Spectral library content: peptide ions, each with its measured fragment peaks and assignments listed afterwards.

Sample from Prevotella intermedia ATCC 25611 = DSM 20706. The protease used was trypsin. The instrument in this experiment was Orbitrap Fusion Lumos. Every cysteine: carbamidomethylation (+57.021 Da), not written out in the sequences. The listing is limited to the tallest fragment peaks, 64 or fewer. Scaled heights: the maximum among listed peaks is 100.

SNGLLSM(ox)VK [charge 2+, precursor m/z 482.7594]
84.080 27 K-NH3 immonium
86.096 92 L/I immonium
101.071 7
105.065 15
110.071 18
115.050 17
120.080 41
126.091 7
127.086 14
129.102 58 y1-H2O
130.086 15 y1-NH3
136.075 19
143.118 15 int(GL-CO)
147.112 27 y1
157.060 28
167.045 11
171.112 14 int(GL)
174.087 11 a2
175.119 24
177.102 10
183.149 7
185.055 26 b2-NH3
201.123 7 int(LS)
202.082 61 b2
233.165 13
234.145 8
235.074 11 int(SM(ox))
237.123 9
240.134 18
241.093 14 b3-H2O
242.077 12 b3-NH3
246.181 15 y2
250.118 8
259.104 66 b3
284.160 7
309.155 28
326.182 8
327.166 84
329.218 9 y3-CH4SO
330.147 7 int(LSM(ox)-H2O)
344.192 9
348.159 12 int(LSM(ox))
355.161 11 b4-NH3
389.250 12
393.216 16 y3
416.250 39 y4-CH4SO
480.248 77 y4
486.240 8
488.318 19
529.333 72 y5-CH4SO
533.292 11
571.355 14
575.320 9 y5-H2O
593.331 100 y5
614.300 15
635.353 10
638.295 8
642.417 11 y6-CH4SO
678.299 8
699.438 47 y7-CH4SO
706.415 10 y6
727.445 15
763.436 38 y7
791.440 8
Assignment confidence: 99%